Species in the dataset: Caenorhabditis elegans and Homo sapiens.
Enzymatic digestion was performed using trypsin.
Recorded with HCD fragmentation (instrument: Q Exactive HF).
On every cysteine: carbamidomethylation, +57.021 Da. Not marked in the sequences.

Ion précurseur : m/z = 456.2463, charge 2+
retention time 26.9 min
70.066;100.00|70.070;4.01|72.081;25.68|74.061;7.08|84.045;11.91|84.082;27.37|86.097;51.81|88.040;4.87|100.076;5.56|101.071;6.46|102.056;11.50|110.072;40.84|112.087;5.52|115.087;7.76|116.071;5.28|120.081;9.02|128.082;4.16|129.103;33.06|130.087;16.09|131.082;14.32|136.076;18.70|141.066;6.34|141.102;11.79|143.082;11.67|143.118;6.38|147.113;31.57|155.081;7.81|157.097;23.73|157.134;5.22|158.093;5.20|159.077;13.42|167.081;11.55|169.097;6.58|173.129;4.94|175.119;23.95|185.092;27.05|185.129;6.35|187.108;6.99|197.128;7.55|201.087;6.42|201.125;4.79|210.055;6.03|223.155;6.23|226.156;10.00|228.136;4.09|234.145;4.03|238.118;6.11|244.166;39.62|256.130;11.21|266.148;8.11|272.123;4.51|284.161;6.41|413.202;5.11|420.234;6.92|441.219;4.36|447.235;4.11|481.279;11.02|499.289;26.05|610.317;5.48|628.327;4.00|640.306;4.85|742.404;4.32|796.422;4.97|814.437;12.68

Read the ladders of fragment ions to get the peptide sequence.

For precursor m/z 456.2463 and charge 2+: neutral mass 910.478 Da.

y ladder, starting at 19.018 for water plus a proton, read from the C-terminus:
y1 147.113: +128.095 = K
y2 244.166: +97.053 = P
y ion 499.289: +255.123 = an unread stretch
y ion 628.327: +129.038 = E
y ion 814.437: +186.110 = tentatively S + V, order unknown
Step from the last y ion to MH+: 97.05 = P

Series: b; read from: N-terminus; start: a proton (1.007):
b2 185.092: +184.085 = tentatively P + S, order unknown
b3 284.161: +99.069 = V
b4 413.202: +129.041 = E

Across the two ladders, b 185.092 to the complement of y 814.437: 87.04 = S

The steps fix PSVE(255.123 Da)PK, where a mass stands for residues that they leave open.

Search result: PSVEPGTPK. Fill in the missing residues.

Gap 255.123 -> PGT (255.122)
Its calculated mass is 910.476 Da, and the precursor gives 910.478.

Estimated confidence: confident
Annotation:
70.066  immonium P
244.166  y2
129.103  y1-H2O
147.113  y1
84.082  immonium K-NH3
185.092  b2
499.289  y5
72.081  immonium V
157.097  a2
130.087  y1-NH3
131.082  GT-CO internal
159.077  GT internal
814.437  y8
84.045  immonium E-H2O
167.081  b2-H2O
102.056  immonium E
256.130  PGT internal
481.279  y5-H2O
226.156  y2-H2O
266.148  b3-H2O
155.081  PG internal
74.061  immonium T
187.108  SV internal
169.097  SV-H2O internal
284.161  b3
141.066  GT-H2O internal
238.118  PGT-H2O internal
610.317  y6-H2O
413.202  b4
796.422  y8-H2O
628.327  y6